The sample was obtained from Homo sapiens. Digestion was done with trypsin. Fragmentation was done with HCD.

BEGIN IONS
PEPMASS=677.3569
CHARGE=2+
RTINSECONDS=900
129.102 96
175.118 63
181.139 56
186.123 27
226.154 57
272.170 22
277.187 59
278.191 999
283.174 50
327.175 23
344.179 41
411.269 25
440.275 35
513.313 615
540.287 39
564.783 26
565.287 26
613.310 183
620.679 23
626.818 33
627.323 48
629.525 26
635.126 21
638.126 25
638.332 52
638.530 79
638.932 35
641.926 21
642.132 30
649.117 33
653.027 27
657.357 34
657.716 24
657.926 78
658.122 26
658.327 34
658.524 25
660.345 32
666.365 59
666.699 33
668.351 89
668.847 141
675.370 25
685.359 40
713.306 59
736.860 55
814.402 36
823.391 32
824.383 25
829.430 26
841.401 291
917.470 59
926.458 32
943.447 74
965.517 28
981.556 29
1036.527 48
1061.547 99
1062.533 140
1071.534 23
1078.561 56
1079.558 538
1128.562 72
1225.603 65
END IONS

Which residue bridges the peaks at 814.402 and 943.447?
That is a gap of 129.045, so it matches glutamate (E) (residue mass 129.043).

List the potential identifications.
KPGKEEGDPLQR
Assignment confidence: secure

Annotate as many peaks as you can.
y1 175.118; b2 226.154; b3 283.174; b4 411.269; y4 513.313; y10²⁺ 564.783; y10²⁺ iso1 565.287; y11²⁺ 613.310; prec-H2O²⁺ 668.351; prec-NH3²⁺ 668.847; y6 685.359; y7 814.402; b8-H2O 823.391; b8 841.401; y8 943.447; y9 1071.534; y10 1128.562; y11 1225.603

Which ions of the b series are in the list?
b2, b3, b4 and b8.